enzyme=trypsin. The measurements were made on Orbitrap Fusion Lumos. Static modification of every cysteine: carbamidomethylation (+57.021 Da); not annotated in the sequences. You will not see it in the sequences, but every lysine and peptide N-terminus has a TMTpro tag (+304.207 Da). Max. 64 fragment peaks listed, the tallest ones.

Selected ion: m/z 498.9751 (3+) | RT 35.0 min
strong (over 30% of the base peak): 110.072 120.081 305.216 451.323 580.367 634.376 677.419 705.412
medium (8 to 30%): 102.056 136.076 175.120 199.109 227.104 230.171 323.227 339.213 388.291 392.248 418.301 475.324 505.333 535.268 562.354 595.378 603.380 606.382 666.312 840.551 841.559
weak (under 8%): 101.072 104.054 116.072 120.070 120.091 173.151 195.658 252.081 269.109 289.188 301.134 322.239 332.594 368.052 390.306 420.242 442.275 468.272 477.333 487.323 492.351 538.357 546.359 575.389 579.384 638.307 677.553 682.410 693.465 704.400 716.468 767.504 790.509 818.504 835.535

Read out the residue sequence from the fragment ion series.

Precursor at m/z 498.9751 and 3+, hence neutral mass 1493.903 Da.

From the C-terminus, the y series, with water plus one proton (19.018) as its origin:
y1 451.323: +432.305 = K(+304.21)
y2 580.367: +129.044 = E
y3 677.419: +97.052 = P
y4 790.509: +113.090 = L/I
Difference between MH+ and the last y ion: 704.40 = an open gap

b series read N-terminus first; origin at a proton (1.007):
b1 392.248: +391.241 = S with the terminal +304.21
b2 505.333: +113.085 = L/I
b3 634.376: +129.043 = E
b4 705.412: +71.036 = A
b5 818.504: +113.092 = L/I
Remaining mass between the last b ion and MH+ - H2O: 658.40 = an open gap

Matched to SLEAIPEK, 1493.895 Da calc. Caveat: nothing in these steps tells L from I.

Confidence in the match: 0.99
Fragment matches: [(634.376, "b3"), (705.412, "b4"), (451.323, "y1"), (677.419, "y3"), (580.367, "y2"), (305.216, "cleaved tag"), (505.333, "b2"), (339.213, "y3++"), (392.248, "b1"), (199.109, "internal-PE-CO"), (102.056, "imm(E)"), (562.354, "y2-H2O"), (606.382, "a3"), (227.104, "internal-PE"), (818.504, "b5"), (477.333, "a2"), (487.323, "b2-H2O"), (790.509, "y4")]